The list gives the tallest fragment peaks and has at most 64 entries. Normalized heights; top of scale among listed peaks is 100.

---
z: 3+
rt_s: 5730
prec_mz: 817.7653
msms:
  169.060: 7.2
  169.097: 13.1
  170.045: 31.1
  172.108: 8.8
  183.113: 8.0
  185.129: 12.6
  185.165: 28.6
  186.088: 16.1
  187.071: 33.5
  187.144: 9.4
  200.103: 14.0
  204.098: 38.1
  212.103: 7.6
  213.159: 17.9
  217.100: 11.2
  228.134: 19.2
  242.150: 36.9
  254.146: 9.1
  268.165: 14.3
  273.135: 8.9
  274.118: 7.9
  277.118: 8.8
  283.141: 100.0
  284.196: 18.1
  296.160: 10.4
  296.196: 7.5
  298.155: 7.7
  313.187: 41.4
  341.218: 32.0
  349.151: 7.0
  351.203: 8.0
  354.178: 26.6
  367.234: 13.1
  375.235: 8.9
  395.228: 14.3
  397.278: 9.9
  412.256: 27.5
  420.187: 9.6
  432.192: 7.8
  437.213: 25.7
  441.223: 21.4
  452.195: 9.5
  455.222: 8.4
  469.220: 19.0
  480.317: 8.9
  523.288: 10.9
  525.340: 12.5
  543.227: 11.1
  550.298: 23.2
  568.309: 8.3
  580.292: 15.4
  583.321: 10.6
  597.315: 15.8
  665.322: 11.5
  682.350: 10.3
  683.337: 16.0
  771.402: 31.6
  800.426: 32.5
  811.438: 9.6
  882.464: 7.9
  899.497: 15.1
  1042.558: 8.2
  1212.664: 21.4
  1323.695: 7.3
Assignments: y2 at 204.10; y8 at 771.40; y9 at 899.50; b2 at 213.16; b3 at 341.22; b4 at 412.26; b5 at 525.34; y2-H2O at 186.09; y2-NH3 at 187.07; y9-NH3 at 882.46; b4-NH3 at 395.23; a2 at 185.17; int. GGL at 228.13; int. PAN at 283.14; int. LQA at 313.19; int. PGQA at 354.18; int. PANW at 469.22; int. PGQATL at 568.31; int. PANWK at 597.32
Sequence: VLQALQTGGLCPANWKPGQATLNA
Certainty: very likely, 90%
Mods: none | Chemical formula: C108H175N31O32S | Theoretical neutral mass: 2450.2740 Da | Mass error: +0.0 ppm | Cleavages seen: 7 of 23 | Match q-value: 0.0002 | Taxon: Priestia megaterium | Residues the ladder does not order: V1-L2, Q6-W15, P17-L22, N23-A24

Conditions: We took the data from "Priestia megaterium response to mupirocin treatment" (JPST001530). The sample was prepared from Priestia megaterium NBRC 15308 = ATCC 14581. Experimental condition: strain: NBRC 15308 (ATCC 14581). The proteins had been digested by trypsin. Instrument for these spectra: Q Exactive.